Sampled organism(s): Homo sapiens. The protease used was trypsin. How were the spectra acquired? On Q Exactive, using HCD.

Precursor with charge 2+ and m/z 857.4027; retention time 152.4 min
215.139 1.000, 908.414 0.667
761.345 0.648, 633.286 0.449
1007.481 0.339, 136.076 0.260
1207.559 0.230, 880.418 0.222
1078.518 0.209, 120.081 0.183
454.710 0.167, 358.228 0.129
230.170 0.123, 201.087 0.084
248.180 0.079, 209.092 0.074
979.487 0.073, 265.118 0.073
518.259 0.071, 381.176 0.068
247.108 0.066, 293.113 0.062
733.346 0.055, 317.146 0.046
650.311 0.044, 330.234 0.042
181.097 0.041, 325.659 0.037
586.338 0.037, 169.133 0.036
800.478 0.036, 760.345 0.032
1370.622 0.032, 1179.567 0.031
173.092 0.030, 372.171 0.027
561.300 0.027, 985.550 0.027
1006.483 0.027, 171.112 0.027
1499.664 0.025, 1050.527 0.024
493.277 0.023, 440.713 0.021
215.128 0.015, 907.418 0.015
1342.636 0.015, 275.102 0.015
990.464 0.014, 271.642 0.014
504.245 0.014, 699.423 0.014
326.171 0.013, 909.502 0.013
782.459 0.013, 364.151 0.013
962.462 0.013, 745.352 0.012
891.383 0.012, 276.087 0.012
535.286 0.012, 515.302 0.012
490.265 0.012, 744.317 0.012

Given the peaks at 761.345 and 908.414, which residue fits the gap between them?
They sit 147.069 apart, and that matches phenylalanine (F) (residue mass 147.068).

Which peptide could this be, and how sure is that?
(+229.16)-QC(+57.02)DQFVAEYEPV (99%)

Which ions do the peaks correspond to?
215.139 y2, 358.228 b1, 518.259 b2, 633.286 b3, 761.345 b4, 908.414 b5, 1007.481 b6, 1078.518 b7, 1207.559 b8, 1370.622 b9, 1499.664 b10, 326.171 y3-H2O, 744.317 b4-NH3, 891.383 b5-NH3, 990.464 b6-NH3, 330.234 a1, 490.265 a2, 733.346 a4, 880.418 a5, 979.487 a6, 1050.527 a7, 1179.567 a8, 1342.636 a9, 171.112 internal-VA, 173.092 internal-AE-CO, 201.087 internal-AE, 265.118 internal-EY-CO, 275.102 internal-EY-H2O, 293.113 internal-EY, 364.151 internal-AEY, 120.081 F immonium, 136.076 Y immonium, 230.170 tag ion

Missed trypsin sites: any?
It has none.